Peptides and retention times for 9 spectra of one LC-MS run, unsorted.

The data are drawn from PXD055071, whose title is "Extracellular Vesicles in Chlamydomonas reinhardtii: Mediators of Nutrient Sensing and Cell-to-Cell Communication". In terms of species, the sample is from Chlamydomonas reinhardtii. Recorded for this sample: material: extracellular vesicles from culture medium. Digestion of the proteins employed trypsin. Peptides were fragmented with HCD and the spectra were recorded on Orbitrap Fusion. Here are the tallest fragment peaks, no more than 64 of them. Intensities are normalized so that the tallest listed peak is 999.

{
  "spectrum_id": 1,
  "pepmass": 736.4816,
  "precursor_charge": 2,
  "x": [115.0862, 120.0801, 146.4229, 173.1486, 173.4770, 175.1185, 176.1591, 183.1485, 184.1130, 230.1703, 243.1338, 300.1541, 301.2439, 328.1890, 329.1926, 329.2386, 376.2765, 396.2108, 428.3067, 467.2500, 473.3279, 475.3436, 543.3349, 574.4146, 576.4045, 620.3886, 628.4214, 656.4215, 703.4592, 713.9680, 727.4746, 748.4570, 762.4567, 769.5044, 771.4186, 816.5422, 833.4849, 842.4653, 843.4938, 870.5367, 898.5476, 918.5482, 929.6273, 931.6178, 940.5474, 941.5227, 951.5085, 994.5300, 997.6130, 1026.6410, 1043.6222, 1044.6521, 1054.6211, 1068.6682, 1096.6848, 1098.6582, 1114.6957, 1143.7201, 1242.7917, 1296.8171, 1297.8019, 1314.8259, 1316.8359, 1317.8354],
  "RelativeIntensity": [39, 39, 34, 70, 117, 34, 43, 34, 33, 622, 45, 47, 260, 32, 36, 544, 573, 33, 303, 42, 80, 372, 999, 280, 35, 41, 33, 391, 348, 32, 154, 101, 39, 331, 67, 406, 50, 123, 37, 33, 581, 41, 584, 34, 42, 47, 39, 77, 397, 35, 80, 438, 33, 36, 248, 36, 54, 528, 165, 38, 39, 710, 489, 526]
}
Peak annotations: 376.2765: y1 | 475.3436: y2 | 574.4146: y3 | 703.4592: y4 | 816.5422: y5 | 929.6273: y6 | 1044.6521: y7 | 1143.7201: y8 | 329.2386: b1 | 428.3067: b2 | 543.3349: b3 | 656.4215: b4 | 769.5044: b5 | 898.5476: b6 | 997.6130: b7 | 1096.6848: b8 | 1026.6410: y7-H2O | 301.2439: a1 | 628.4214: a4 | 727.4746: prec-H2O++ | 243.1338: internal LE | 328.1890: internal VDI | 230.1703: whole tag
First choice: (tmt)-VVDILEVVK(tmt)
ID confidence: 99%
Eluted at 35.2 min

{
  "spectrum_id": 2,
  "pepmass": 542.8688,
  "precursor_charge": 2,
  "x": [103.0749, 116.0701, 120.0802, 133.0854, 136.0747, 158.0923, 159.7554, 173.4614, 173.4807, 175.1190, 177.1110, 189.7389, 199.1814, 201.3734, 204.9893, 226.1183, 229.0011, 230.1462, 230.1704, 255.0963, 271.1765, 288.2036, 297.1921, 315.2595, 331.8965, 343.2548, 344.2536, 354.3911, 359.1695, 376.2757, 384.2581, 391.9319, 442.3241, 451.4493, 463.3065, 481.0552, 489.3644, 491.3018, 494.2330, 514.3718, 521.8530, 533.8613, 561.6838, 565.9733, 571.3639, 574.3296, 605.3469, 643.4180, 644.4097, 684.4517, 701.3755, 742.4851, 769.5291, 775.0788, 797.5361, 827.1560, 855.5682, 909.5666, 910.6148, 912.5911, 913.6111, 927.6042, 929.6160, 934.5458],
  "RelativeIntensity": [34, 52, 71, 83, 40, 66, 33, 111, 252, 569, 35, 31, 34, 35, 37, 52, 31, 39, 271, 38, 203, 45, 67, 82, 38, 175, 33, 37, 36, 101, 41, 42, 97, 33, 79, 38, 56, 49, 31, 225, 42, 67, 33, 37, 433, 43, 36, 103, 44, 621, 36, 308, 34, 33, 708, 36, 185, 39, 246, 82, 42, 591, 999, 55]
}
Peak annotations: 175.1190: y1 | 288.2036: y2 | 514.3718: y4 | 643.4180: y5 | 742.4851: y6 | 343.2548: b1 | 442.3241: b2 | 571.3639: b3 | 684.4517: b4 | 797.5361: b5 | 910.6148: b6 | 158.0923: y1-NH3 | 271.1765: y2-NH3 | 384.2581: y3-NH3 | 315.2595: a1 | 533.8613: prec-H2O++ | 230.1704: whole tag
First choice: (tmt)-LVELLLR
ID confidence: 95%
Eluted at 34.8 min

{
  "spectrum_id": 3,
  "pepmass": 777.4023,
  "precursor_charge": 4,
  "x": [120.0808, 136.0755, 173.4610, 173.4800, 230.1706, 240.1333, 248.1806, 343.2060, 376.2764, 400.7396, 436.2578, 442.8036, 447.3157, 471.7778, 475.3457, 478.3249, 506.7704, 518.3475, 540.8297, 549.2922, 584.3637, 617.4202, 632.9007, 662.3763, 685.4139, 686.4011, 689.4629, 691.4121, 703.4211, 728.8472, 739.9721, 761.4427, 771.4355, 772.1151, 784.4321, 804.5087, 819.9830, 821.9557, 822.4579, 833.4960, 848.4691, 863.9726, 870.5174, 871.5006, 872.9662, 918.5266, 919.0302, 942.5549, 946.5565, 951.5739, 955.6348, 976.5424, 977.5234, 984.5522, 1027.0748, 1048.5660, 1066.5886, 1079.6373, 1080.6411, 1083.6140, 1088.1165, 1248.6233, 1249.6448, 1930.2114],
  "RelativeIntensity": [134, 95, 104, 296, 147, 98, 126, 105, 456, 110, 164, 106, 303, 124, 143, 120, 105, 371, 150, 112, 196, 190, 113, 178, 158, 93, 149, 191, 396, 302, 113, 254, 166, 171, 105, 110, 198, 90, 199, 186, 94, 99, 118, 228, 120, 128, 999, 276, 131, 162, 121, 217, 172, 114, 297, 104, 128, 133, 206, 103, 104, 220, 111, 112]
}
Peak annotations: 376.2764: y1 | 447.3157: y2 | 518.3475: y3 | 617.4202: y4 | 833.4960: y6 | 771.4355: y12++ | 821.9557: y13++ | 549.2922: b3 | 662.3763: b4 | 761.4427: b5 | 848.4691: b6 | 977.5234: b7 | 1048.5660: b8 | 984.5522: b8-CH4SO | 230.1706: whole tag
First choice: (tmt)-TM(ox)ALVSEAGDDETPLQEQLTDVAAK(tmt)
ID confidence: 99%
Eluted at 30.7 min

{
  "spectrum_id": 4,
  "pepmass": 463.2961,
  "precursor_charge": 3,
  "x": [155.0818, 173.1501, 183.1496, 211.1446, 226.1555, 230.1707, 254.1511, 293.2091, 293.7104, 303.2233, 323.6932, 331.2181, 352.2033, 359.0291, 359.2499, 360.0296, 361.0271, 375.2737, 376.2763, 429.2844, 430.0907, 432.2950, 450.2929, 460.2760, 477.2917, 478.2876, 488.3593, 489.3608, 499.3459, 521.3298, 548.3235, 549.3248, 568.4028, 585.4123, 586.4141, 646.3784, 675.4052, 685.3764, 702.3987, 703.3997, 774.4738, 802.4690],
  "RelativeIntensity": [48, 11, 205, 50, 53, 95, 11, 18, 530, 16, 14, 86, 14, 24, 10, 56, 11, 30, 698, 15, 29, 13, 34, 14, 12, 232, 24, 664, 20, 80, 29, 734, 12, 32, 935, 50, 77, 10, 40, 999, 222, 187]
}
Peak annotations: 376.2763: y1 | 489.3608: y2 | 586.4141: y3 | 293.7104: y3++ | 331.2181: b1 | 478.2876: b2 | 549.3248: b3 | 646.3784: b4 | 703.3997: b5 | 802.4690: b6 | 359.2499: y1-NH3 | 568.4028: y3-H2O | 460.2760: b2-H2O | 303.2233: a1 | 450.2929: a2 | 521.3298: a3 | 675.4052: a5 | 774.4738: a6 | 155.0818: internal PG | 183.1496: internal PL-CO | 211.1446: internal PL | 254.1511: internal PGV | 230.1707: whole tag
First choice: (tmt)-TFAPGVPLK(tmt)
ID confidence: 99%
Eluted at 25.6 min

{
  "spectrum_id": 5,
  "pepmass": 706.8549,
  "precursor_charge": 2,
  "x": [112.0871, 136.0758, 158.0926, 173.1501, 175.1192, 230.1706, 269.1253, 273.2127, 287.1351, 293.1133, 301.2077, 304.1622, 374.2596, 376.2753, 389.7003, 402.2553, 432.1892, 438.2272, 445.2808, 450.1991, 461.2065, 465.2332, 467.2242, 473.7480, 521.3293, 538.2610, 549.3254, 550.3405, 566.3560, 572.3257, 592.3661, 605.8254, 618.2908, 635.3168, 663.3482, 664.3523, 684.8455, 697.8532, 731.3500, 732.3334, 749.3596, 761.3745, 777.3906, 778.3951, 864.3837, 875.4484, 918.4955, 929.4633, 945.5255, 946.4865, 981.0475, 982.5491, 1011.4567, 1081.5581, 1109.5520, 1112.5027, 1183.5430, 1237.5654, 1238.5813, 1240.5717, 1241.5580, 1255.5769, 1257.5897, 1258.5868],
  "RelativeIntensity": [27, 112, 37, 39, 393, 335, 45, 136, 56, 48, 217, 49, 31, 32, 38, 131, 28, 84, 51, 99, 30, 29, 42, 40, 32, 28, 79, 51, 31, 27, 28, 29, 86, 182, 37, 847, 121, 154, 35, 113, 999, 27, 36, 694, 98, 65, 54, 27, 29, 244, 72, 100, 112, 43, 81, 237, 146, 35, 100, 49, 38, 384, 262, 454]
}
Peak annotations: 175.1192: y1 | 304.1622: y2 | 467.2242: y3 | 538.2610: y4 | 635.3168: y5 | 749.3596: y6 | 864.3837: y7 | 1011.4567: y8 | 1112.5027: y9 | 301.2077: b1 | 402.2553: b2 | 549.3254: b3 | 664.3523: b4 | 778.3951: b5 | 875.4484: b6 | 946.4865: b7 | 1109.5520: b8 | 1238.5813: b9 | 158.0926: y1-NH3 | 287.1351: y2-NH3 | 450.1991: y3-NH3 | 618.2908: y5-NH3 | 731.3500: y6-H2O | 732.3334: y6-NH3 | 761.3745: b5-NH3 | 929.4633: b7-NH3 | 273.2127: a1 | 374.2596: a2 | 521.3293: a3 | 918.4955: a7 | 1081.5581: a8 | 697.8532: prec-H2O++ | 293.1133: internal YE | 461.2065: internal PAYE | 112.0871: R-NH3 immonium | 136.0758: Y immonium | 230.1706: whole tag
First choice: (tmt)-ATFDNPAYER
ID confidence: 99%
Eluted at 14.0 min

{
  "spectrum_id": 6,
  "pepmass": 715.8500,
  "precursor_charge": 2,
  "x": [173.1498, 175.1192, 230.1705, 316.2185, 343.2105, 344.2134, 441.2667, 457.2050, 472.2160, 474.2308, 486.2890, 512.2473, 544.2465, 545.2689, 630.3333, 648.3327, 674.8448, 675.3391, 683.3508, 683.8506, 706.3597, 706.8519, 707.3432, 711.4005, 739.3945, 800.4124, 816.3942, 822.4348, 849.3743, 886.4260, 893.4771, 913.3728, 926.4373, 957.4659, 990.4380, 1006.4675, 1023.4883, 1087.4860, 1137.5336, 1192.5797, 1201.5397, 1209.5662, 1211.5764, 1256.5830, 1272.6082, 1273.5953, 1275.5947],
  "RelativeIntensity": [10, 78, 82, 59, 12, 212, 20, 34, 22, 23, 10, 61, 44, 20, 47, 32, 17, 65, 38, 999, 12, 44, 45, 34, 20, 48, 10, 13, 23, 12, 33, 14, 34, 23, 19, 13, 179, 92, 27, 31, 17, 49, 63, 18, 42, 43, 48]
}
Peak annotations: 175.1192: y1 | 474.2308: y4 | 545.2689: y5 | 990.4380: y9 | 1087.4860: y10 | 544.2465: y10++ | 344.2134: b1 | 441.2667: b2 | 739.3945: b5 | 886.4260: b6 | 957.4659: b7 | 1256.5830: b10 | 457.2050: y4-NH3 | 926.4373: y9-CH4SO | 1023.4883: y10-CH4SO | 512.2473: y10-CH4SO++ | 822.4348: b6-CH4SO | 1192.5797: b10-CH4SO | 316.2185: a1 | 711.4005: a5 | 683.8506: prec-CH4SO++ | 707.3432: prec-NH3++ | 230.1705: whole tag
First choice: (tmt)-NPPSNM(ox)APSDR
ID confidence: 99%
Eluted at 5.6 min

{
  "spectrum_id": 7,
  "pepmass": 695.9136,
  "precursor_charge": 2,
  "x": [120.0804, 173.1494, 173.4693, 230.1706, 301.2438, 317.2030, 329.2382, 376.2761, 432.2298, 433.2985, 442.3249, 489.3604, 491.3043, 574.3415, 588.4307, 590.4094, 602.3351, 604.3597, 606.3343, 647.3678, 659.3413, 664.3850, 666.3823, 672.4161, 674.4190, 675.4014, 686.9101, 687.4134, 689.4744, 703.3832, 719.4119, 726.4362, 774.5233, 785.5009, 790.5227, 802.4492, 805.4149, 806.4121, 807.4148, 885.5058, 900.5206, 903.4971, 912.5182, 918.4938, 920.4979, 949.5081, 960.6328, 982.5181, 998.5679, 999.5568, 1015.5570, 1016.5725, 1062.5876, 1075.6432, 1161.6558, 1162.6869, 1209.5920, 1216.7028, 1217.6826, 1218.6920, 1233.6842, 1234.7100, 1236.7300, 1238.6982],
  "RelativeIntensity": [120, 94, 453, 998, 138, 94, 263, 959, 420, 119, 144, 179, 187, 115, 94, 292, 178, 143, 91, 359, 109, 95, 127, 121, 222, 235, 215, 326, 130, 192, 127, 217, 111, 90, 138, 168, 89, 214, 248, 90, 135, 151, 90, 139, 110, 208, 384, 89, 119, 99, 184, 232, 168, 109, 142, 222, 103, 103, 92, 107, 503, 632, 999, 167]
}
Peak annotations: 376.2761: y1 | 491.3043: y2 | 606.3343: y3 | 719.4119: y4 | 949.5081: y6 | 1062.5876: y7 | 329.2382: b1 | 442.3249: b2 | 672.4161: b4 | 785.5009: b5 | 900.5206: b6 | 1015.5570: b7 | 301.2438: a1 | 686.9101: prec-H2O++ | 687.4134: prec-NH3++ | 230.1706: whole tag
First choice: (tmt)-VITEIDDK(tmt)
ID confidence: 99%
Eluted at 21.6 min

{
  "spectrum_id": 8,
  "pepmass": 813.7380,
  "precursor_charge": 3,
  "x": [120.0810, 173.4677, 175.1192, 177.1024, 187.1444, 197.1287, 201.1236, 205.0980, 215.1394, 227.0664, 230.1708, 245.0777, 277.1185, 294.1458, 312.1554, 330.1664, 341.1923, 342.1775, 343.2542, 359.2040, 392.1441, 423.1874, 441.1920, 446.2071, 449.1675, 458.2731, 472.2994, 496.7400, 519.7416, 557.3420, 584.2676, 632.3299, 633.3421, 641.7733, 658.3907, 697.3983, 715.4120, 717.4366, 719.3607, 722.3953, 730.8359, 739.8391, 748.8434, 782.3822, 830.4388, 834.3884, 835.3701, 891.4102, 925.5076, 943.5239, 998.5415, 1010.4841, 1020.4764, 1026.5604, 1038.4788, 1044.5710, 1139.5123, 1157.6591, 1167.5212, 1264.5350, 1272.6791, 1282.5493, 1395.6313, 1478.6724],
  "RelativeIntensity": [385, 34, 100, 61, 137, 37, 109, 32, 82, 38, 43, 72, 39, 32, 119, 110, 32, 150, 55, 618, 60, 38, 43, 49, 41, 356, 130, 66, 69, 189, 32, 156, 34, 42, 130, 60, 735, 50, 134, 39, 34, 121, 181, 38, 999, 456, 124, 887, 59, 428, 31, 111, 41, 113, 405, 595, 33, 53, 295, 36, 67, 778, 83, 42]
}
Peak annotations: 175.1192: y1 | 359.2040: y3 | 458.2731: y4 | 557.3420: y5 | 658.3907: y6 | 715.4120: y7 | 830.4388: y8 | 943.5239: y9 | 1044.5710: y10 | 1157.6591: y11 | 1272.6791: y12 | 343.2542: b1 | 472.2994: b2 | 632.3299: b3 | 719.3607: b4 | 834.3884: b5 | 891.4102: b6 | 1038.4788: b7 | 1167.5212: b8 | 1282.5493: b9 | 1395.6313: b10 | 341.1923: y3-H2O | 342.1775: y3-NH3 | 697.3983: y7-H2O | 925.5076: y9-H2O | 1026.5604: y10-H2O | 1020.4764: b7-H2O | 1264.5350: b9-H2O | 1478.6724: b11-H2O | 1010.4841: a7 | 177.1024: internal GF-CO | 187.1444: internal IT-CO | 197.1287: internal VP | 201.1236: internal TV | 205.0980: internal GF | 215.1394: internal IT | 227.0664: internal ED-H2O | 245.0777: internal ED | 277.1185: internal FE | 312.1554: internal DIT-H2O | 330.1664: internal DIT | 392.1441: internal FED | 449.1675: internal DGFE | 120.0810: F immonium | 230.1708: whole tag
First choice: (tmt)-LEC(cam)SDGFEDITIDGTVVPSR
ID confidence: 99%
Eluted at 29.7 min

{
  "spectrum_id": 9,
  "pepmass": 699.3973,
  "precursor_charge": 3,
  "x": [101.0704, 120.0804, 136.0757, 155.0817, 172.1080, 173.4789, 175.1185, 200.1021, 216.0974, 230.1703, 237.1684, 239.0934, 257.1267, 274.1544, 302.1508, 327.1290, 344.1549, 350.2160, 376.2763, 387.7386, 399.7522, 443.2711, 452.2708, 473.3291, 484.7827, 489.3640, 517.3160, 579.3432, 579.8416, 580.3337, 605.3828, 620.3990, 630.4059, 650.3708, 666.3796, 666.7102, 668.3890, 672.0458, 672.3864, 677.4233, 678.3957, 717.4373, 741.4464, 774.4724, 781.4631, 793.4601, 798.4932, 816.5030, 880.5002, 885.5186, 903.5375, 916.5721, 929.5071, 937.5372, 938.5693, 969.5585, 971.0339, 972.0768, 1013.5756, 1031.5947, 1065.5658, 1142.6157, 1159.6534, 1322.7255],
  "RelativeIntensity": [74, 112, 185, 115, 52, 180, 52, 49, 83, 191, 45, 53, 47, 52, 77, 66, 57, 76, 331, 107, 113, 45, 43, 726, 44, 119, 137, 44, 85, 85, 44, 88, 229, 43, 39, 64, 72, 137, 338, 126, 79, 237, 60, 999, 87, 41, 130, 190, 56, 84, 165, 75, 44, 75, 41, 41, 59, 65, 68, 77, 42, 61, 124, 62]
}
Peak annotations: 376.2763: y1 | 473.3291: y2 | 237.1684: y2++ | 620.3990: y3 | 677.4233: y4 | 774.4724: y5 | 387.7386: y5++ | 937.5372: y6 | 517.3160: b3 | 630.4059: b4 | 717.4373: b5 | 816.5030: b6 | 903.5375: b7 | 1031.5947: b8 | 1159.6534: b9 | 1322.7255: b10 | 798.4932: b6-H2O | 885.5186: b7-H2O | 1013.5756: b8-H2O | 155.0817: internal PG | 216.0974: internal SQ | 257.1267: internal QQ | 302.1508: internal PGF | 344.1549: internal SQQ | 101.0704: Q immonium | 120.0804: F immonium | 136.0757: Y immonium | 230.1703: whole tag
First choice: (tmt)-TSVISVSQQYPGFPK(tmt)
ID confidence: 99%
Eluted at 28.3 min